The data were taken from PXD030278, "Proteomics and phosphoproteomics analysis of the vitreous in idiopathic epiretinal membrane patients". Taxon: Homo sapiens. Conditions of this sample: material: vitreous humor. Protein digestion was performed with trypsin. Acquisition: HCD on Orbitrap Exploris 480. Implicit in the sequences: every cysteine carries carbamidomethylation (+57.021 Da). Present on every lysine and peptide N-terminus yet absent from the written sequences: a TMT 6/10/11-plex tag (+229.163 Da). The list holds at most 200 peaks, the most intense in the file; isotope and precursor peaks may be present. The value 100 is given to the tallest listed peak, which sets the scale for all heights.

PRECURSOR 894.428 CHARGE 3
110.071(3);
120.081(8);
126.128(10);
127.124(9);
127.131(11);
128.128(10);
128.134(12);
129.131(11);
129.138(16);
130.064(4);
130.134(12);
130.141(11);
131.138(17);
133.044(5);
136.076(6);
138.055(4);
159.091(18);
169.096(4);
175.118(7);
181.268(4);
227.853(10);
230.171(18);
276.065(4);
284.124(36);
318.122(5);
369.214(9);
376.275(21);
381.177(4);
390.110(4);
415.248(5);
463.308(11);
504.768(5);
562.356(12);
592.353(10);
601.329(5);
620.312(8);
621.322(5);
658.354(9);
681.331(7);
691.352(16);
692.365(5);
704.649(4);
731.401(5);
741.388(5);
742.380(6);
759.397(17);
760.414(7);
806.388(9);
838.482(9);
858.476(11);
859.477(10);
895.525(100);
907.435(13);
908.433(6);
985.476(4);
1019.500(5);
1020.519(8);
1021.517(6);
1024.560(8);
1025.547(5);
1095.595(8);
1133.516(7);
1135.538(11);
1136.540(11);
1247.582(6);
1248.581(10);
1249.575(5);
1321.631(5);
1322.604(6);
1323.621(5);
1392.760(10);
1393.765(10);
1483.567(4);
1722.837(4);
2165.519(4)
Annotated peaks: 175.118 y1, 620.312 y5, 691.352 y6, 806.388 y7, 907.435 y8, 1020.519 y9, 1135.538 y10, 1321.631 y11, 415.248 b2, 601.329 b3, 658.354 b4, 759.397 b5, 858.476 b6, 1133.516 b8, 1247.582 b9, 318.122 y2-NH3, 741.388 b5-H2O, 742.380 b5-NH3, 731.401 a5, 390.110 int(CDN), 133.044 immonium C(cam), 159.091 immonium W, 230.171 whole tag, 126.128 tag reporter, 127.124 tag reporter, 127.131 tag reporter, 128.128 tag reporter, 128.134 tag reporter, 129.131 tag reporter, 129.138 tag reporter, 130.134 tag reporter, 130.141 tag reporter, 131.138 tag reporter, 859.477 b6 13C, 908.433 y8 13C, 1021.517 y9 13C, 1136.540 y10 13C
Top candidate: GQWGTVCDNLWDLTDASVVCR
ID confidence: almost certain
Mods: only the fixed ones; Molecular formula: C112[13C]4H178N31[15N]O37S2; Calculated mass: 2680.2577 Da; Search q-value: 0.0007; Protein: Galectin-3-binding protein (LGALS3BP, Q08380); Location: 43-63; Measured neutral mass: 2680.262 Da; Stretches of unproven order: G1-Q2, C7-D8, S17-C20